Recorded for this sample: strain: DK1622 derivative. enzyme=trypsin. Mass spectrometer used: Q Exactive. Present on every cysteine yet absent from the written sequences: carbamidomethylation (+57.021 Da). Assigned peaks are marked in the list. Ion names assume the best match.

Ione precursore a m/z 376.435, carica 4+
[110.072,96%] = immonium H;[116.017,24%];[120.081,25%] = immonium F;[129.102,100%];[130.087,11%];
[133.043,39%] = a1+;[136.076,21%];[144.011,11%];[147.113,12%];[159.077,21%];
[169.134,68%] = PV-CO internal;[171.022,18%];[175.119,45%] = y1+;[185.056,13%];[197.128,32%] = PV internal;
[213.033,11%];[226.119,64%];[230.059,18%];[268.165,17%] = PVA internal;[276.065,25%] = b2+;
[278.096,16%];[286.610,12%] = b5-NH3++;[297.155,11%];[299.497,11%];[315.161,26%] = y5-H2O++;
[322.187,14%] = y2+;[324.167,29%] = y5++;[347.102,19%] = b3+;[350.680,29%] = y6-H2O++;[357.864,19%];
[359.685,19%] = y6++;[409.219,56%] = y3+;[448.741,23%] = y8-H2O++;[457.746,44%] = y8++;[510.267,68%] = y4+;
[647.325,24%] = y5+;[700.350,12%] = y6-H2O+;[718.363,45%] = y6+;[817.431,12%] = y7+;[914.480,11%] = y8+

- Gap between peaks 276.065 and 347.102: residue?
  The difference is 71.037, which corresponds to alanine (A), residue mass 71.037.

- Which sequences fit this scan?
  CDANKPVAHTSFR
Certainty: near certain, 99%